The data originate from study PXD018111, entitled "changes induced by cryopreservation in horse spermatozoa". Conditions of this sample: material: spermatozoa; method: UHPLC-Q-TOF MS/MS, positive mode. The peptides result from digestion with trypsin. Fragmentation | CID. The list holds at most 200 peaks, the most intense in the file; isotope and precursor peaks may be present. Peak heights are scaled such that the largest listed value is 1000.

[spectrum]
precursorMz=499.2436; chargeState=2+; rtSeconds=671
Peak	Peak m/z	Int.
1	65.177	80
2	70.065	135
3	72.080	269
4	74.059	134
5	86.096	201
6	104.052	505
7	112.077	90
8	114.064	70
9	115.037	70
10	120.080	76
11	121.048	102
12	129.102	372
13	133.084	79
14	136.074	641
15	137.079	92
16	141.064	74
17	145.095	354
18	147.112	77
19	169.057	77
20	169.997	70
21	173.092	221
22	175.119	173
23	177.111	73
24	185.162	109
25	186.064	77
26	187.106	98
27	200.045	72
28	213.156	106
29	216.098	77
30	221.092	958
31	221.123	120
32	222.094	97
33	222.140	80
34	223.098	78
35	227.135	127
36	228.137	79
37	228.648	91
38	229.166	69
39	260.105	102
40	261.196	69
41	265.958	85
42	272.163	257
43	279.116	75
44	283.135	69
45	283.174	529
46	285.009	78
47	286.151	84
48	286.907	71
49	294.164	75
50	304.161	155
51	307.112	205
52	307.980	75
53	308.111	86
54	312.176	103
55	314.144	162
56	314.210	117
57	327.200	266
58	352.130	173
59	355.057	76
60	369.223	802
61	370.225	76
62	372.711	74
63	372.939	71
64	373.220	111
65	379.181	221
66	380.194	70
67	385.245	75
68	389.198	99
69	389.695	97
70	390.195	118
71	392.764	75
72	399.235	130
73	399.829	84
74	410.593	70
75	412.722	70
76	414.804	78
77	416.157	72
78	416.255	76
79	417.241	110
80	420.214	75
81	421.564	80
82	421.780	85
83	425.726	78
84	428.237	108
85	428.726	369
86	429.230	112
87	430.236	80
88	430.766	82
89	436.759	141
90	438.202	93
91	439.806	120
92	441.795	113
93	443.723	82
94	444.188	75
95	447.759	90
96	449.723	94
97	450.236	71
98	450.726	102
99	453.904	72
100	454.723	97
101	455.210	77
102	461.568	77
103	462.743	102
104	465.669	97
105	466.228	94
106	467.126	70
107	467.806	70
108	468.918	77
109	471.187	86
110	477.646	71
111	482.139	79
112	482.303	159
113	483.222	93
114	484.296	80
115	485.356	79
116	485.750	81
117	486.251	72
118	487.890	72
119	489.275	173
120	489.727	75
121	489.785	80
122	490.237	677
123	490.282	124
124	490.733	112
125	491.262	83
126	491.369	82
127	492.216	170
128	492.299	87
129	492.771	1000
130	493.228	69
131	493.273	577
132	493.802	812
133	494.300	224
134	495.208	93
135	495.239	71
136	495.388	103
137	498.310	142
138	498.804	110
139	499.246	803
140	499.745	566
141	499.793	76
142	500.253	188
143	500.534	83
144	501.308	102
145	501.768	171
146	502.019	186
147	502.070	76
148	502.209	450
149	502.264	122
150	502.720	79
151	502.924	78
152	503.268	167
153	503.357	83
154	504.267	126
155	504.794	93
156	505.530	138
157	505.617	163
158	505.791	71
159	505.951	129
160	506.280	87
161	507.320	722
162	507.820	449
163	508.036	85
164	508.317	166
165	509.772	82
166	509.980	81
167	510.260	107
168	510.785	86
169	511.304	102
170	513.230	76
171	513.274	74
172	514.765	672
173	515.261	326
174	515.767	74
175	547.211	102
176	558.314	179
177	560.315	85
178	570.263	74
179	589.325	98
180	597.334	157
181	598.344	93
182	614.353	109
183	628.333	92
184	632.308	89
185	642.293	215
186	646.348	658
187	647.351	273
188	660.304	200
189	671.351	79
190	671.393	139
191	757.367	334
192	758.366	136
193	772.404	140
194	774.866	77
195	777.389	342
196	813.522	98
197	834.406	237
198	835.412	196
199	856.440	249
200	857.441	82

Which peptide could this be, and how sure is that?
YGMGTAIER
ID confidence: 0.99

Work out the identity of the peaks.
mz,ion
74.059,Imm-T
86.096,Imm-L/I
104.052,Imm-M
136.074,Imm-Y
137.079,Imm-Y+i
175.119,y(1)
221.092,b(2)
222.094,b(2)+i
286.151,y(2)-H2O
304.161,y(2)
352.130,b(3)
380.194,y(7)-H2O^2
389.198,y(7)^2
399.235,y(3)-H2O
417.241,y(3)
490.237,precursor-H2O^2
589.325,y(5)
628.333,y(6)-H2O
646.348,y(6)
647.351,y(6)+i
777.389,y(7)
834.406,y(8)
835.412,y(8)+i